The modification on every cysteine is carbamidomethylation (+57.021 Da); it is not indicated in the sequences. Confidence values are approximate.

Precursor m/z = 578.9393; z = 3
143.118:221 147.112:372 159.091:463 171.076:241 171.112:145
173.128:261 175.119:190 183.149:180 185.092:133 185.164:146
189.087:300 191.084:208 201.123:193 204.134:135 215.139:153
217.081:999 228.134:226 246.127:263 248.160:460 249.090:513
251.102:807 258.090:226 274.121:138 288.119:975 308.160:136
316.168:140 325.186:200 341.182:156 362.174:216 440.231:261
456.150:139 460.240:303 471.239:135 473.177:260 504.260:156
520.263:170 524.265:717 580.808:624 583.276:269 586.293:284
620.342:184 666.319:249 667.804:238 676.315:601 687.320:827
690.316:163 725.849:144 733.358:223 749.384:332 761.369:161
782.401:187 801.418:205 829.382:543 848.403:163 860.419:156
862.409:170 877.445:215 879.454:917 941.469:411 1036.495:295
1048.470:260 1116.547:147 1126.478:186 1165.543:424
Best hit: M[Oxidation]TLPCLDENGKPDTK (prob. 90%)
Modifications: oxidation on M1
Intensity explained: 15%
Cleavages seen: 6 of 14
Precursor neutral mass: 1733.796 Da
Stretches of unproven order: M1-T2, P4-C5, L6-K11, P12-D13
Explained peaks:
143.118:221 [?] 147.112:372 [y1] 159.091:463 [?] 171.076:241 [?] 171.112:145 [?]
173.128:261 [?] 175.119:190 [?] 183.149:180 [?] 185.092:133 [b2-64] 185.164:146 [?]
189.087:300 [?] 191.084:208 [?] 201.123:193 [?] 204.134:135 [?] 215.139:153 [?]
217.081:999 [?] 228.134:226 [?] 246.127:263 [?] 248.160:460 [y2] 249.090:513 [b2]
251.102:807 [?] 258.090:226 [?] 274.121:138 [?] 288.119:975 [?] 308.160:136 [?]
316.168:140 [?] 325.186:200 [?] 341.182:156 [?] 362.174:216 [b3] 440.231:261 [?]
456.150:139 [?] 460.240:303 [y4] 471.239:135 [?] 473.177:260 [?] 504.260:156 [?]
520.263:170 [?] 524.265:717 [?] 580.808:624 [?] 583.276:269 [?] 586.293:284 [?]
620.342:184 [?] 666.319:249 [?] 667.804:238 [?] 676.315:601 [?] 687.320:827 [y12^2+]
690.316:163 [?] 725.849:144 [?] 733.358:223 [?] 749.384:332 [?] 761.369:161 [?]
782.401:187 [?] 801.418:205 [?] 829.382:543 [?] 848.403:163 [?] 860.419:156 [?]
862.409:170 [?] 877.445:215 [?] 879.454:917 [?] 941.469:411 [?] 1036.495:295 [?]
1048.470:260 [?] 1116.547:147 [y10] 1126.478:186 [?] 1165.543:424 [?]

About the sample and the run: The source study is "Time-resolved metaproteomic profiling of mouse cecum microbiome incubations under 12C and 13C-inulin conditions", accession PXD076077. The enzyme used for digestion was trypsin. Fragmentation by HCD; spectra measured on Orbitrap Fusion.